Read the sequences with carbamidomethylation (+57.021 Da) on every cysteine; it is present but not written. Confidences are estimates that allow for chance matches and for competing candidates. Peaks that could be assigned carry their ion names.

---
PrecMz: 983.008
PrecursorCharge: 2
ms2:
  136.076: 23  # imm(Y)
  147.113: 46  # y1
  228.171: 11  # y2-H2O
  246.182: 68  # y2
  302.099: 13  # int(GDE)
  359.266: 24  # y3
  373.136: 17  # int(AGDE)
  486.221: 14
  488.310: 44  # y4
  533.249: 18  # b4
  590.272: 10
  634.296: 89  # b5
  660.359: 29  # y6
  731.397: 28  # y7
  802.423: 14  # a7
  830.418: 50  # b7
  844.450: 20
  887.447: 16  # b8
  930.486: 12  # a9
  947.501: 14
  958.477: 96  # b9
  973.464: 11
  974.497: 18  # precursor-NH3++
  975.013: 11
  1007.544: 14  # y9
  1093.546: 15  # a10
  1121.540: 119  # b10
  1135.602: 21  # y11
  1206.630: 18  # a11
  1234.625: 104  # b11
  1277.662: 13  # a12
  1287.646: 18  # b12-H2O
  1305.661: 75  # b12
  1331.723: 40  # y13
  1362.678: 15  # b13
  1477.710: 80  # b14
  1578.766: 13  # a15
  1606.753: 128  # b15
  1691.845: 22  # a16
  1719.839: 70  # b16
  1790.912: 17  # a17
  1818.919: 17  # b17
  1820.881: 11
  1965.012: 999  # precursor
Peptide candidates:
#1 [Formyl]-RGQYTPVGAYLAGDEIVK	65%
Measured neutral mass: 1964.001 Da

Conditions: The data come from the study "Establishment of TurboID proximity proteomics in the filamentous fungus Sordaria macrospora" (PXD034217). The sample under study is from Sordaria macrospora. Conditions of this sample: material: mycelium; medium: Sordaria Westergaard's medium with 50 nM biotin and 40 mg/L arginine; time: 4 days growth; treatment: biotin boost 10 µM, 30 min; extract: biotin affinity purification (Strep-Tactin). Cleavage enzyme: trypsin. Measured on Q Exactive HF. These are deconvoluted peaks, so an ion of higher charge, the precursor included, can appear at its 1+ m/z.